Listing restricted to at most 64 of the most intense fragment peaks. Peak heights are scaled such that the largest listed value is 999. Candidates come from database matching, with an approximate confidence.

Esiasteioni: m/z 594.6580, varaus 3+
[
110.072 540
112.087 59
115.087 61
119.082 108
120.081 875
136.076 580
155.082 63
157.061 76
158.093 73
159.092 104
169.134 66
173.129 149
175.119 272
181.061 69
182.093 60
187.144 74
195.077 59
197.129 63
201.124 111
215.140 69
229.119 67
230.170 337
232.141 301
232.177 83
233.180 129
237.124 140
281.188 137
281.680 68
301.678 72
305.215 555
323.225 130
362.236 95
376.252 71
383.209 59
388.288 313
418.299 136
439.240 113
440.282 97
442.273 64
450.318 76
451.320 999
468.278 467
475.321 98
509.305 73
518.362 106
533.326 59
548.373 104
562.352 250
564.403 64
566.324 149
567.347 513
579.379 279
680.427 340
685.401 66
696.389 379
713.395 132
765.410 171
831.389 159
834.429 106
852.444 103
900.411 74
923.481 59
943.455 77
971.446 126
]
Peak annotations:
ion	m/z
y1 +K[+304.2071]	451.320
y2 +Q	579.379
y3 +T	680.427
b1 +[+304.2071]-Y	468.278
b2 +V	567.347
b3 +E	696.389
b4 +C[+31.9898]	831.389
y2-NH3	562.352
y2-NH3++	281.680
b5-H2O	900.411
b6-H2O	971.446
a1	440.282
Y immonium	136.076
tag ion	305.215
Likeliest peptide: [+304.2071]-YVEC[+31.9898]SALTQK[+304.2071] [90%]
PTMs: a TMTpro tag on the N-terminus, dioxidation on C4 and a TMTpro tag on K10; Molecular formula: C65[13C]14H130N14[15N]4O25S; Calculated mass: 1780.9526 Da; Mass error: -0.3 ppm; Intensity explained: 42%; Bonds covered: 7 of 9; Precursor neutral mass: 1780.952 Da

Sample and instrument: The origin of the sample is Homo sapiens. Sample conditions: strain: LNCaP; material: nuclear lysate. Proteolysis was carried out with trypsin. Peptides were fragmented with HCD and the spectra were recorded on Orbitrap Exploris 480.